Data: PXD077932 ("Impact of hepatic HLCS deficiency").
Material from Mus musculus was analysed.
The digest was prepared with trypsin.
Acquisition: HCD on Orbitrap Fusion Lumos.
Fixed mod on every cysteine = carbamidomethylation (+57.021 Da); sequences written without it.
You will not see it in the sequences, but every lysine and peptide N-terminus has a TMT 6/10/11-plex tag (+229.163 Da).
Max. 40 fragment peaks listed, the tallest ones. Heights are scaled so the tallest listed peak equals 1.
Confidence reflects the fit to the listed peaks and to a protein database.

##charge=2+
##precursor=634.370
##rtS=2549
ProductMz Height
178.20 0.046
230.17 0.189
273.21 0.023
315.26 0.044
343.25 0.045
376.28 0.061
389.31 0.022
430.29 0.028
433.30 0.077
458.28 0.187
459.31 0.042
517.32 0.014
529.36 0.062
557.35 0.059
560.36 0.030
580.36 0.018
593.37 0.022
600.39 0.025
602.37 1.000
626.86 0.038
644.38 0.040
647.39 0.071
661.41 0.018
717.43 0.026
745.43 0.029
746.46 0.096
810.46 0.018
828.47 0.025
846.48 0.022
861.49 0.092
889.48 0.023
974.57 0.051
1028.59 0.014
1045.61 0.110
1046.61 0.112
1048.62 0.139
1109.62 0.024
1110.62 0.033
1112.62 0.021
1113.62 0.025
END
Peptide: LDVSTM(+15.99)K
Confidence: 99%
Next best: nothing close
Molecular formula: C49[13C]8H100N10[15N]2O17S
Calculated mass: 1266.7259 Da
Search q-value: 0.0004
Source protein: Cytidine monophosphate-N-acetylneuraminic acid hydroxylase (Cmah, Q61419)
Taxon: Mus musculus
Order taken from the database: none
Identified fragments: 230.17 (cleaved tag); 315.26 (a1); 343.25 (b1); 376.28 (y1); 430.29 (a2); 458.28 (b2); 459.31 (y2-CH4SO); 529.36 (a3); 557.35 (b3); 560.36 (y3-CH4SO); 602.37 (precursor-CH4SO 2+); 644.38 (b4); 647.39 (y4-CH4SO); 717.43 (a5); 745.43 (b5); 746.46 (y5-CH4SO); 810.46 (y5); 828.47 (b6-CH4SO); 861.49 (y6-CH4SO)